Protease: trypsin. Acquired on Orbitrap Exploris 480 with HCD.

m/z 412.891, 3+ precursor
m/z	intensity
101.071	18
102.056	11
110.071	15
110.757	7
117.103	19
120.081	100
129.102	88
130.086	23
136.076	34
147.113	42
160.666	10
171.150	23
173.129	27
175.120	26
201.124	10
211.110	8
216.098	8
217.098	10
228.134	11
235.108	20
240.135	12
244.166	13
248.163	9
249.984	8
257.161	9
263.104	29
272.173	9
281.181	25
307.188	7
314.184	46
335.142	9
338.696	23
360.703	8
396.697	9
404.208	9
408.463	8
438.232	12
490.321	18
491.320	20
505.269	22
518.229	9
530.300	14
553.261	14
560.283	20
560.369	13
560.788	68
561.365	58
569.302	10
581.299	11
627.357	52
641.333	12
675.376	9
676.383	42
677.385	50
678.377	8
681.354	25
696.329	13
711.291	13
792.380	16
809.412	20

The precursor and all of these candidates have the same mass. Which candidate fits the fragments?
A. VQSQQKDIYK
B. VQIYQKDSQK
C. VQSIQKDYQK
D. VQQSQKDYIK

C fits best. Matched b and y ions: 4 for A, 5 for B, 8 for C and 4 for D.

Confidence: confident, 99%
Peak annotations: 101.071 (immonium Q); 129.102 (y1-18); 130.086 (y1-17); 136.076 (immonium Y); 147.113 (y1); 211.110 (b2-17); 228.134 (b2); 257.161 (y2-18); 396.697 (y6-17^2+); 438.232 (y3); 505.269 (y8^2+); 553.261 (y4); 560.283 (y9-18^2+); 560.788 (y9-17^2+); 569.302 (y9^2+); 681.354 (y5); 792.380 (y6-17); 809.412 (y6)